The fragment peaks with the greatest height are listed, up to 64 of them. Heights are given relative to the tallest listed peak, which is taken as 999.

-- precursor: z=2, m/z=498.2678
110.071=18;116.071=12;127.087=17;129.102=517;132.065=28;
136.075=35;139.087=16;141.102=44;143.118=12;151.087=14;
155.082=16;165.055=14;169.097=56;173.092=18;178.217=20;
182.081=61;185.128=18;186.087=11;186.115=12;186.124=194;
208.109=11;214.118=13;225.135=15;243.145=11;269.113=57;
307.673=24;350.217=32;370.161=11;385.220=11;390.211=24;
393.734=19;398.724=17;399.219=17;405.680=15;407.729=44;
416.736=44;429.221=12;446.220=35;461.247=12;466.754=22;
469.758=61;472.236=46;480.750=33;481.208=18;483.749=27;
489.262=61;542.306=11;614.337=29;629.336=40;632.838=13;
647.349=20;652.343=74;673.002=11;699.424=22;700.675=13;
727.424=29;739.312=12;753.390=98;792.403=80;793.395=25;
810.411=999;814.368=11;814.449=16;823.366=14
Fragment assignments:
y7: 810.411
b2: 186.124
y6: 753.390
y7-H2O: 792.403
y5: 652.343
y8²⁺: 469.758
y1: 182.081
prec-H2O²⁺: 489.262
y2: 269.113
b2-NH3: 169.097
b8²⁺: 407.729
imm Y: 136.075
b7: 727.424
b6: 614.337
b6²⁺: 307.673
a7: 699.424
b8-H2O²⁺: 398.724
b8-NH3²⁺: 399.219
b8: 814.449
b3-H2O: 225.135
y8-NH3²⁺: 461.247
int. GTNR: 429.221
b3: 243.145
Top candidate: GKGTNRISY [99%]
Molecular formula: C42H70N14O14; Share of listed intensity explained: 61%; From protein: Echinoderm microtubule-associated protein-like 1 (EML1, O00423); Organism: Homo sapiens; Observed mass: 994.521 Da

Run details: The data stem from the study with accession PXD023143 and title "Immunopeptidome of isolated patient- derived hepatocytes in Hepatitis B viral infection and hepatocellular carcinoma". The sample derives from Homo sapiens. Conditions of this sample: extract: HLA-I bound peptides (immunoprecipitation). No protease was added before measurement. The fragmentation method was HCD, and the measurements were made on Orbitrap Fusion Lumos.